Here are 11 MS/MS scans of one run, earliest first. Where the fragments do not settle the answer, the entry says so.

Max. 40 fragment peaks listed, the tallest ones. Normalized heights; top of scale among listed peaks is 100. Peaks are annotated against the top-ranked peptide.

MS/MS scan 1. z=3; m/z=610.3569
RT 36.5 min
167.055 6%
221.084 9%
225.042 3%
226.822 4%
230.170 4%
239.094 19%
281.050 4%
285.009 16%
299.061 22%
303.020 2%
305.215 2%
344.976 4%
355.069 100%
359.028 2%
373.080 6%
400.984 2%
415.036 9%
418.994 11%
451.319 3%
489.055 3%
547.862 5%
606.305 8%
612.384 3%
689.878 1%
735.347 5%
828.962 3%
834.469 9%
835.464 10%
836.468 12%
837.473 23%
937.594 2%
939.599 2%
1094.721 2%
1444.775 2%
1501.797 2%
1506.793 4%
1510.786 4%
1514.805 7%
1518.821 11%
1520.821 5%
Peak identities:
b(3) 606.305
y(4)++ 547.862
b(4) 735.347
y(5)++ 612.384
y(1) 451.319
intact tag 305.215
y(4) 1094.721
b(7)++ 689.878
Putative peptide: [TMTpro]-GEDQ[Deamidated]PNK[TMTpro]K[TMTpro]
Certainty: 45%
Other candidates: none

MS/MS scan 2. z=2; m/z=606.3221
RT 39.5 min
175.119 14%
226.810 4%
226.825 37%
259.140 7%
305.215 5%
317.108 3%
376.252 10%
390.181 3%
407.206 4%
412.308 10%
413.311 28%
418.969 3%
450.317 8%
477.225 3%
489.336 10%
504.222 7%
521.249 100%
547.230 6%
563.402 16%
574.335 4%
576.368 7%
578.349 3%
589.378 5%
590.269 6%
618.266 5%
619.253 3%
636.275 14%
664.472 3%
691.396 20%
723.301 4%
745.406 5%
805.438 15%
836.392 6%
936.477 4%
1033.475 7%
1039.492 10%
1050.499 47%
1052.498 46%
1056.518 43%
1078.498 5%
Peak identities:
y(4) 521.249
b(4) 691.396
b(5) 805.438
y(1) 175.119
y(5) 636.275
b(2) 489.336
b(1) 376.252
b(3) 576.368
y(2)-NH3 259.140
y(4)-NH3 504.222
y(7) 836.392
y(5)-H2O 618.266
intact tag 305.215
y(3) 407.206
b(6) 936.477
y(6) 723.301
y(5)-NH3 619.253
y(3)-NH3 390.181
internal SN[Deamidated]N 317.108
Putative peptide: [TMTpro]-ALSN[Deamidated]NMTR
Certainty: 99%
Other candidates: none
PTMs: a TMTpro tag on the N-terminus and deamidation on N4; Chemical formula: C43[13C]7H87N13[15N]2O17S; Matched intensity: 45%; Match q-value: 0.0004; Order not fixed by the main ion series: none

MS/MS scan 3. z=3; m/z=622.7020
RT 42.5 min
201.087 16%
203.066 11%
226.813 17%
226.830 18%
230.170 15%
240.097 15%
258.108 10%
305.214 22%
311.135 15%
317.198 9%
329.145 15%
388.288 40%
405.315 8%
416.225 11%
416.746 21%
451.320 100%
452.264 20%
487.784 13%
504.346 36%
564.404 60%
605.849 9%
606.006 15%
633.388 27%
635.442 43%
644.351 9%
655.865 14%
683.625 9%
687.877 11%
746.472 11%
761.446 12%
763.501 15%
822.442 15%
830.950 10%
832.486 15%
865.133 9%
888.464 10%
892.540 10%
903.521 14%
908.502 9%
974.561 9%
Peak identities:
y(1) 451.320
y(2) 564.404
y(3) 635.442
b(2) 504.346
b(3) 633.388
intact tag 305.214
b(5)++ 416.746
b(6)++ 452.264
internal AE 201.087
internal EQ-H2O 240.097
y(4) 763.501
b(5) 832.486
internal AEQ 329.145
internal AEQ-H2O 311.135
b(6) 903.521
b(7)++ 487.784
b(4) 761.446
y(4)-NH3 746.472
internal EQ 258.108
y(5) 892.540
b(7) 974.561
b(3)++ 317.198
a(1) 405.315
Putative peptide: K[TMTpro]AEQAAAEQALK[TMTpro]
Certainty: 98%
Other candidates: none
PTMs: a TMTpro tag on K1 and a TMTpro tag on K12; Chemical formula: C69[13C]14H142N18[15N]4O25; Matched intensity: 69%; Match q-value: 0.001; Order not fixed by the main ion series: K1-A2

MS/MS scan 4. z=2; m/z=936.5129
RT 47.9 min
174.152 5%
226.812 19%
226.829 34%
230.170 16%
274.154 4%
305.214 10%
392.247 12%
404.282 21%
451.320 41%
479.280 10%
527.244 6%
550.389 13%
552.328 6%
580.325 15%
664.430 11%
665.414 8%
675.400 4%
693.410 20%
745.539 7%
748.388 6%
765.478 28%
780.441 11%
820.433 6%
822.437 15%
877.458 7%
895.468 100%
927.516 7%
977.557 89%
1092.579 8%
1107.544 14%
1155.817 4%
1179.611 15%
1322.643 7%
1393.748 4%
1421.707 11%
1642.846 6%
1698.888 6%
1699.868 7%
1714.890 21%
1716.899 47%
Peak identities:
b(6) 895.468
y(6) 977.557
y(1) 451.320
y(4) 765.478
b(4) 693.410
y(8) 1179.611
b(3) 580.325
b(8) 1107.544
y(2) 550.389
b(1) 392.247
b(5) 780.441
y(3) 664.430
b(11) 1421.707
intact tag 305.214
b(2) 479.280
y(7) 1092.579
a(4) 665.414
prec-H2O++ 927.516
b(6)-H2O 877.458
b(10) 1322.643
internal PDTNV 527.244
a(3) 552.328
b(4)-H2O 675.400
y(10) 1393.748
Putative peptide: [TMTpro]-SSTISDPDTNVK[TMTpro]
Certainty: 99%
Other candidates: none
PTMs: a TMTpro tag on the N-terminus and a TMTpro tag on K12; Chemical formula: C67[13C]14H136N16[15N]4O29; Matched intensity: 67%; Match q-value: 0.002; Order not fixed by the main ion series: P7-D8

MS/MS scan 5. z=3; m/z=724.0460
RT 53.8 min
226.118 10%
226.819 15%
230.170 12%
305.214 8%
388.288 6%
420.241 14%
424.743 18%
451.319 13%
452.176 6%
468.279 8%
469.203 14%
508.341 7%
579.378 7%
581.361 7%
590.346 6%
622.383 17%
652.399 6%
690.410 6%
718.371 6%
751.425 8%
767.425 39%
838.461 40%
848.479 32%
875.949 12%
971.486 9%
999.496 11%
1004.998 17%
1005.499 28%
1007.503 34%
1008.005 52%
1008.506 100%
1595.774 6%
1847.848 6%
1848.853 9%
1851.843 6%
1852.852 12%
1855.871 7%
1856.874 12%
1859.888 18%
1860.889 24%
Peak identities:
b(1) 420.241
y(1) 451.319
y(14)++ 875.949
intact tag 305.214
y(3) 579.378
y(2) 508.341
b(3) 590.346
prec-NH3+++ 718.371
Putative peptide: [TMTpro]-DAVNGTISYTNEAGK[TMTpro], carrying a sodium ion in place of a proton (+21.982 Da) at an undetermined site
Certainty: 40%
Other candidates: none

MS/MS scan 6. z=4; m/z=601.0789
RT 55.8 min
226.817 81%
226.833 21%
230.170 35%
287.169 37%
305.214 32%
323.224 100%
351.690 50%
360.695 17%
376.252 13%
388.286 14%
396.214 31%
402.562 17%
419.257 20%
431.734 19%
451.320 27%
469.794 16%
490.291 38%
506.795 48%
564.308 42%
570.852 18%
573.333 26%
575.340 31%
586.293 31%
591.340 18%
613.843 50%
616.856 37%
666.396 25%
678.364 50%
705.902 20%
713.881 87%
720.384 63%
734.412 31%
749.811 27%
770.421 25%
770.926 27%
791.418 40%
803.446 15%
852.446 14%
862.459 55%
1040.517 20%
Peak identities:
y(9)++ 713.881
b(4) 720.384
b(6) 862.459
y(8)++ 678.364
y(7)++ 613.843
y(5)++ 506.795
y(6)++ 564.308
b(5) 791.418
b(2) 490.291
intact tag 305.214
y(10)++ isotope 770.926
b(3)-H2O 573.333
y(10)++ 770.421
b(1) 419.257
b(3) 591.340
Putative peptide: [TMTpro]-NATEAALAEVN[Deamidated]NQYK[TMTpro]R
Certainty: 80%
Other candidates: [TMTpro]-NATEAALAEVNN[Deamidated]QYK[TMTpro]R (10%); [TMTpro]-NATEAALAEVNNQ[Deamidated]YK[TMTpro]R (5%)
Too few site-determining ions to place the modification firmly.
Source protein: Probable lipoprotein (lemA, Q6MNN7); Protein's organism: Bdellovibrio bacteriovorus

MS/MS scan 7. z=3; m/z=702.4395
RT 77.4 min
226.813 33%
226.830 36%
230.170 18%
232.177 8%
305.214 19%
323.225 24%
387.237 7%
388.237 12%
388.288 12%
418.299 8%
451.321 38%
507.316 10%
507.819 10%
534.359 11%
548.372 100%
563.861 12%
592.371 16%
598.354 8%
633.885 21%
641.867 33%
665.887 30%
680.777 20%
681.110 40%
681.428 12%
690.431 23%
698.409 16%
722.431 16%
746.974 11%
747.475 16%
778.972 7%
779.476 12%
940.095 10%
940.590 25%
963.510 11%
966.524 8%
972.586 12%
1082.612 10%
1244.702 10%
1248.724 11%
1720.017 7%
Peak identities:
y(2) 548.372
prec-CH4SO+++ isotope 681.110
y(1) 451.321
b(6)++ 665.887
prec-CH4SO+++ 680.777
intact tag 305.214
b(7)++ 722.431
b(5)++ 592.371
b(4)++ 563.861
b(8)++ isotope 779.476
b(3)++ isotope 507.819
b(3)++ 507.316
b(8)++ 778.972
Putative peptide: [TMTpro]-EK[TMTpro]FLGM[Oxidation]IIPK[TMTpro] via the M+1 peak
Certainty: 99%
Other candidates: none
PTMs: a TMTpro tag on the N-terminus, a TMTpro tag on K2, oxidation on M6 and a TMTpro tag on K10; Chemical formula: C80[13C]21H169N15[15N]6O23S; Matched intensity: 44%; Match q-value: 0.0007; Source protein: Acyl-coenzyme A dehydrogenase (Bd2174, Q6ML47); Protein's organism: Bdellovibrio bacteriovorus; Order not fixed by the main ion series: E1-F3

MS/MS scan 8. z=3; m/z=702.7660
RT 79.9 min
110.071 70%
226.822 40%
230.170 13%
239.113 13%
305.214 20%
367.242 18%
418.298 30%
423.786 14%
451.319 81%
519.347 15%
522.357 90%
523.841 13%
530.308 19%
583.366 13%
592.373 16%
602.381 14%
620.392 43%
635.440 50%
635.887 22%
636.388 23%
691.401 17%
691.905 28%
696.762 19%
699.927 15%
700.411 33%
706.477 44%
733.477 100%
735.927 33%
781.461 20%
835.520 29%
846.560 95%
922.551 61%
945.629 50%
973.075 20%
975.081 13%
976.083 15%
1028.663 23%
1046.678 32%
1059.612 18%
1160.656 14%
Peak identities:
b(4) 733.477
b(5) 846.560
y(2) 522.357
y(1) 451.319
imm(H) 110.071
y(6) 922.551
y(3) 635.440
b(6) 945.629
y(4) 706.477
b(3) 620.392
b(11)++ 735.927
b(10)++ 700.411
b(7) 1046.678
b(1) 418.298
y(5) 835.520
b(10)-H2O++ isotope 691.905
b(7)-H2O 1028.663
b(9)++ isotope 636.388
b(9)++ 635.887
intact tag 305.214
y(7)++ 530.308
prec-NH3+++ 696.762
y(7) 1059.612
b(10)-H2O++ 691.401
b(8)++ 592.373
b(2) 519.347
y(8) 1160.656
b(3)-H2O 602.381
internal TH 239.113
b(8)-H2O++ 583.366
Putative peptide: [TMTpro]-ITTLLVTHSEALAK[TMTpro] via the M+1 peak
Certainty: 50%
Other candidates: [TMTpro]-ITTILVTHSEALAK[TMTpro] via the M+1 peak (50%)
The I/L forms fit the peaks equally well.

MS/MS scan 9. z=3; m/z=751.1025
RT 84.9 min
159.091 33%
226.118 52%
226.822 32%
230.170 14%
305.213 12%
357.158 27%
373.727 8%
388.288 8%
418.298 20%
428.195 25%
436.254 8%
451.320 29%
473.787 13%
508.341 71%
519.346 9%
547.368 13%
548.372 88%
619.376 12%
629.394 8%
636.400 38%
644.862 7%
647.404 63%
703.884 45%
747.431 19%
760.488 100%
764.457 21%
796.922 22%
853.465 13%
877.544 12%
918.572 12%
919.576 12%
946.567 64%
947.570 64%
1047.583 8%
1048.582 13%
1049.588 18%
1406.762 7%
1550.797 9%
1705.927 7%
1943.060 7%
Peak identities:
b(4) 760.488
y(2) 508.341
b(5) isotope 947.570
b(5) 946.567
b(3) 647.404
internal PQ 226.118
y(3) 636.400
imm(W) 159.091
y(1) 451.320
internal PQM 357.158
internal PQMA 428.195
y(4) 764.457
b(1) 418.298
y(4)-NH3 747.431
y(3)-NH3 619.376
a(5) isotope 919.576
a(5) 918.572
y(5) 877.544
intact tag 305.213
b(2) 519.346
b(3)-H2O 629.394
Putative peptide: [TMTpro]-ITQIWPQMALQQGK[TMTpro] via the M+1 peak
Certainty: 99%
Other candidates: none
PTMs: a TMTpro tag on the N-terminus and a TMTpro tag on K14; Chemical formula: C90[13C]14H170N22[15N]4O26S; Matched intensity: 67%; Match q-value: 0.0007; Order not fixed by the main ion series: P6-A9

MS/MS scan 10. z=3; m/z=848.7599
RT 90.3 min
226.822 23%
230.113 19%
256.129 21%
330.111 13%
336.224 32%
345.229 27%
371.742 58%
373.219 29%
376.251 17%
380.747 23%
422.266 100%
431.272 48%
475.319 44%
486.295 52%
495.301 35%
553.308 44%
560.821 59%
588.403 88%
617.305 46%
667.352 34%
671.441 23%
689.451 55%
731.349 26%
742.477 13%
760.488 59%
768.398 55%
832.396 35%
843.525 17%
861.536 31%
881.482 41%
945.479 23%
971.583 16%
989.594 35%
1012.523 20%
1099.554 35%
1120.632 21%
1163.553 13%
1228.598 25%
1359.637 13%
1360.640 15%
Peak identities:
b(3) 588.403
b(5) 760.488
b(4) 689.451
y(7)-CH4SO 768.398
y(5) 617.305
y(5)-CH4SO 553.308
b(2) 475.319
y(8)-CH4SO 881.482
b(7) 989.594
y(7) 832.396
y(10)-CH4SO 1099.554
y(6)-CH4SO 667.352
b(6) 861.536
y(3) 373.219
y(6) 731.349
y(11)-CH4SO 1228.598
b(4)-H2O 671.441
y(8) 945.479
b(8) 1120.632
y(9)-CH4SO 1012.523
internal TQ 230.113
b(1) 376.251
b(6)-H2O 843.525
b(7)-H2O 971.583
y(12)-CH4SO isotope 1360.640
b(5)-H2O 742.477
y(12)-CH4SO 1359.637
y(10) 1163.553
Putative peptide: [TMTpro]-AVITATQMMESMITNPM[Oxidation]PTR via the M+1 peak
Certainty: 85%
Other candidates: [TMTpro]-AVITATQMMESMITNP[Oxidation]MPTR via the M+1 peak (15%)
Too few site-determining ions to place the modification firmly.
PTMs: a TMTpro tag on the N-terminus and oxidation on M17; Chemical formula: C100[13C]7H184N26[15N]2O34S4; Matched intensity: 65%; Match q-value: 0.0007; Order not fixed by the main ion series: M9-E10, S11-M12, P16-M17, P18-R20

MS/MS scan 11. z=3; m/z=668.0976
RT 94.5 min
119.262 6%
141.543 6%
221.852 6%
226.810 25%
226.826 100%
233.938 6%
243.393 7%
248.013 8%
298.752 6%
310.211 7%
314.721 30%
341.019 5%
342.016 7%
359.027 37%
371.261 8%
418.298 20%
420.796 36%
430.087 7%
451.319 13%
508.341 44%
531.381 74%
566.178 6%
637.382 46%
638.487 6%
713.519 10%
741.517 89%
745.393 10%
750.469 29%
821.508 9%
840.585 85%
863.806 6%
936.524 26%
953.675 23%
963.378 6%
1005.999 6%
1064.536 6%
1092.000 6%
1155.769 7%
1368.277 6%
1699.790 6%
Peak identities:
b(4) 741.517
b(5) 840.585
b(2) 531.381
y(3) 637.382
y(2) 508.341
y(4) 750.469
y(6) 936.524
b(6) 953.675
b(1) 418.298
y(1) 451.319
a(4) 713.519
y(5) 821.508
internal PLV 310.211
Putative peptide: [TMTpro]-LIPLVILN[Deamidated]ALEGK[TMTpro]
Certainty: 90%
Other candidates: none
PTMs: a TMTpro tag on the N-terminus, deamidation on N8 and a TMTpro tag on K13; Chemical formula: C82[13C]14H166N16[15N]4O24; Matched intensity: 56%; Order not fixed by the main ion series: P3-L4

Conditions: Protein cleavage by trypsin. Data were collected on Orbitrap Fusion Lumos.